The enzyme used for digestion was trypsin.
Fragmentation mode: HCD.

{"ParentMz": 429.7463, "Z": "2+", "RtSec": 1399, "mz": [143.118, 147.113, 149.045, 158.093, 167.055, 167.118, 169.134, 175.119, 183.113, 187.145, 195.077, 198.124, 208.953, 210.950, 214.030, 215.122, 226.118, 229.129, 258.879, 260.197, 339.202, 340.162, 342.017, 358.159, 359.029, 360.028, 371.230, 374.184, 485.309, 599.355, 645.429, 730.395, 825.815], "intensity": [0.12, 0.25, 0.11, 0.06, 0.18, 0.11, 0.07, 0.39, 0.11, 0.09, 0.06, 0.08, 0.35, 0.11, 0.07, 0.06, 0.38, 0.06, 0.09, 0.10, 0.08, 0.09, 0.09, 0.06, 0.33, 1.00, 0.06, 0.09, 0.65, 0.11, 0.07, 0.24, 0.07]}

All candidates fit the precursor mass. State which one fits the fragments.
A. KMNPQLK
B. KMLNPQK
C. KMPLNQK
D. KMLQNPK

A - KMNPQLK. Matched ions (b and y): 6 for A, 3 for B, 3 for C and 3 for D.

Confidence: secure, 99%
Matched peaks: 147.113 y1, 260.197 y2, 339.202 int. PQL, 340.162 int. NPQ, 371.230 y3-NH3, 374.184 b3, 485.309 y4, 599.355 y5, 730.395 y6